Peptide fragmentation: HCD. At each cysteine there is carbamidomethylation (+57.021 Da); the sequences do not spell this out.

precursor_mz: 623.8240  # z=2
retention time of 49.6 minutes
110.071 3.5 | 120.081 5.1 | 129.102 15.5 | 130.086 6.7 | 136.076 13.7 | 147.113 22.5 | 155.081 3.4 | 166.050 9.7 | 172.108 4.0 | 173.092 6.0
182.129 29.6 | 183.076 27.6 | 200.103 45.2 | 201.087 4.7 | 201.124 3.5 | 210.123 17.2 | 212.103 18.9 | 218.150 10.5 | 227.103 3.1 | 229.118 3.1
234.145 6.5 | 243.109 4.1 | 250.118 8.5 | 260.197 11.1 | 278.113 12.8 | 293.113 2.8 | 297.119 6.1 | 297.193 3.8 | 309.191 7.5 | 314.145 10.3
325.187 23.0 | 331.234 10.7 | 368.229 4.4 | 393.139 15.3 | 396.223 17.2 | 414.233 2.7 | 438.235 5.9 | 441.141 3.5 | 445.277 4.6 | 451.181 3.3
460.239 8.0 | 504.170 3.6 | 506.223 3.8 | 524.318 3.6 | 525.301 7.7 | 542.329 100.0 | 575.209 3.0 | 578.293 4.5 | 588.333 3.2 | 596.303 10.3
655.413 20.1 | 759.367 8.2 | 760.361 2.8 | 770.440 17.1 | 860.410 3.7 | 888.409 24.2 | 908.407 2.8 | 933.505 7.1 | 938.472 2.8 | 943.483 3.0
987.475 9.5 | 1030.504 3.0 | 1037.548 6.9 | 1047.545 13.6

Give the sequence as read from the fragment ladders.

With a charge of 2+, the precursor at m/z 623.8240 amounts to 1245.633 Da as a neutral molecule.

y series, read from the C-terminus, starting from water plus a proton (19.018):
y1 147.113: +128.095 = K
y2 218.150: +71.037 = A
y3 331.234: +113.084 = L/I
y4 445.277: +114.043 = N
y5 542.329: +97.052 = P
y6 655.413: +113.084 = L/I
y7 770.440: +115.027 = D
y8 933.505: +163.065 = Y
y9 1047.545: +114.040 = N
Remaining mass between the last y ion and MH+: 199.10 = possibly A + Q

b ladder (N-terminus first), start = proton (1.007):
b2 200.103: +199.096 = possibly A + Q
b3 314.145: +114.042 = N

Sequence with mass gaps: [199.096]NYDLPNLAK. L = Leu or Ile.

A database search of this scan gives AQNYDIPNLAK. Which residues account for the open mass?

The gap of 199.096 is AQ, calculated 199.096.
The peptide's calculated mass is 1245.635 Da.

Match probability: 0.99
Assignments:
542.329  y5
200.103  b2
183.076  b2-NH3
325.187  internal IPN
147.113  y1
655.413  y6
212.103  internal PN
396.223  internal PNLA
770.440  y7
129.102  y1-H2O
393.139  internal NYD
136.076  imm(Y)
1047.545  y9
278.113  internal NY
331.234  y3
218.150  y2
314.145  b3
250.118  internal NY-CO
525.301  y5-NH3
933.505  y8
130.086  y1-NH3
297.119  b3-NH3
445.277  y4
243.109  internal QN
172.108  a2
506.223  internal NYDI
201.124  y2-NH3
229.118  internal DI
575.209  b5-NH3